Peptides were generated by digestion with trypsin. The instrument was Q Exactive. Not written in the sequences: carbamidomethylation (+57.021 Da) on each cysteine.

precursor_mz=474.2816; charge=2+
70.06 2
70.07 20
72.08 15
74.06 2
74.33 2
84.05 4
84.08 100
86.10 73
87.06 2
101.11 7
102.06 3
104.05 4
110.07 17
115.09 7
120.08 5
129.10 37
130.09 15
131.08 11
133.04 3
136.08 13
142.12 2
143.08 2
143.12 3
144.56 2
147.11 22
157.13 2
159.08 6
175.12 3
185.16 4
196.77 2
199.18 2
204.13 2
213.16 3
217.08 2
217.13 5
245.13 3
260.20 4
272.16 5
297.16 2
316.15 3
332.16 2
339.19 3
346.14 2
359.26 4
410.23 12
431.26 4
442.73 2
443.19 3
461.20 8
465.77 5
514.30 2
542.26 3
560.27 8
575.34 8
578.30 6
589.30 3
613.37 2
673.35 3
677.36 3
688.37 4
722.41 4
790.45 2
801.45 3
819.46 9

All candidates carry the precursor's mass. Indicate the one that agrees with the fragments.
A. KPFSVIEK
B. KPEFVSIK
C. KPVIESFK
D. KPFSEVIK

Option D, KPFSEVIK. Counting the matched b and y ions gives 6 for A, 7 for B, 5 for C and 10 for D.

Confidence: near certain, 99%
Peak annotations: P immonium (70.07), V immonium (72.08), E-18 immonium (84.05), K-17 immonium (84.08), L/I immonium (86.10), a1 (101.11), E immonium (102.06), F immonium (120.08), y1-18 (129.10), y1-17 (130.09), y1 (147.11), int(VI-28) (185.16), int(VI) (213.16), int(SE) (217.08), int(PF-28) (217.13), int(PF) (245.13), y2 (260.20), int(SEV) (316.15), int(PFS) (332.16), y3 (359.26), y7^2 (410.23), int(PFSE) (461.20), parent-17^2 (465.77), int(PFSEV) (560.27), y5 (575.34), b5 (589.30), int(PFSEVI) (673.35), b6 (688.37), y6 (722.41), b7 (801.45), y7 (819.46)